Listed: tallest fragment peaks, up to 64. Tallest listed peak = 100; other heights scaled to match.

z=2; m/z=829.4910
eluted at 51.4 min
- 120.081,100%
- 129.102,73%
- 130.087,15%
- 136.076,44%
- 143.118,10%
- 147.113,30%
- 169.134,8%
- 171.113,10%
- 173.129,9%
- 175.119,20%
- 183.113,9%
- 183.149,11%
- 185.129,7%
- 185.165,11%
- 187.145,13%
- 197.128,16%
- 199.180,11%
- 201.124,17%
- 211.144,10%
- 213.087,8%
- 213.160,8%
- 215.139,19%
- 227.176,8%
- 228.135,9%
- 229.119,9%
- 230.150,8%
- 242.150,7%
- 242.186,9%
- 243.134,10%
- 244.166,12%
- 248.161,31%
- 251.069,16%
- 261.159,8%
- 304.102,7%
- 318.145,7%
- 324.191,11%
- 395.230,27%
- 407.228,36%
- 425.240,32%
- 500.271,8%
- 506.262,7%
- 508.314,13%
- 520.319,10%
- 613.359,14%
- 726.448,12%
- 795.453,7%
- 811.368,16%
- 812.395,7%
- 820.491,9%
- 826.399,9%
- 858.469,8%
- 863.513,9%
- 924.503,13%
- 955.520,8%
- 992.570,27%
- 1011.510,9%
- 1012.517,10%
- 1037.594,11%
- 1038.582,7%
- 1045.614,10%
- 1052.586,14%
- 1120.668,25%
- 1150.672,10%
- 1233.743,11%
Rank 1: [-17.0265]-QVLTLKEELLLFTK
Conf.: 0.99
Runners-up: none found
Mods: cyclisation to pyroglutamate on the N-terminus
Formula: C79H132N16O22
Neutral mass: 1656.967 Da
Order not fixed by the main ion series: Q1-L3
Fragment annotation:
- 120.081,100% <imm F>
- 129.102,73% <y1-H2O>
- 130.087,15% <y1-NH3>
- 136.076,44% <?>
- 143.118,10% <?>
- 147.113,30% <y1>
- 169.134,8% <?>
- 171.113,10% <?>
- 173.129,9% <?>
- 175.119,20% <?>
- 183.113,9% <a2>
- 183.149,11% <?>
- 185.129,7% <?>
- 185.165,11% <internal VL-CO>
- 187.145,13% <internal LT-CO>
- 197.128,16% <internal LT-H2O>
- 199.180,11% <internal LL-CO>
- 201.124,17% <?>
- 211.144,10% <?>
- 213.087,8% <?>
- 213.160,8% <internal VL>
- 215.139,19% <internal LT>
- 227.176,8% <internal LL>
- 228.135,9% <?>
- 229.119,9% <?>
- 230.150,8% <y2-H2O>
- 242.150,7% <?>
- 242.186,9% <internal LK>
- 243.134,10% <internal EL>
- 244.166,12% <?>
- 248.161,31% <y2>
- 251.069,16% <?>
- 261.159,8% <internal LF>
- 304.102,7% <?>
- 318.145,7% <?>
- 324.191,11% <b3>
- 395.230,27% <y3>
- 407.228,36% <b4-H2O>
- 425.240,32% <b4>
- 500.271,8% <internal LKEE>
- 506.262,7% <?>
- 508.314,13% <y4>
- 520.319,10% <b5-H2O>
- 613.359,14% <?>
- 726.448,12% <?>
- 795.453,7% <b7>
- 811.368,16% <?>
- 812.395,7% <?>
- 820.491,9% <parent-H2O(2+)>
- 826.399,9% <?>
- 858.469,8% <?>
- 863.513,9% <y7>
- 924.503,13% <b8>
- 955.520,8% <?>
- 992.570,27% <y8>
- 1011.510,9% <?>
- 1012.517,10% <?>
- 1037.594,11% <b9>
- 1038.582,7% <?>
- 1045.614,10% <?>
- 1052.586,14% <?>
- 1120.668,25% <y9>
- 1150.672,10% <b10>
- 1233.743,11% <y10>

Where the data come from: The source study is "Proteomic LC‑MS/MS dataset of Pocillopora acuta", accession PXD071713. Organism(s): Pocillopora acuta. Sample conditions: material: whole larvae (pool of 10); time: planula larva. Protease used: trypsin. The mass spectrometer used was Q Exactive HF, with HCD as the fragmentation method.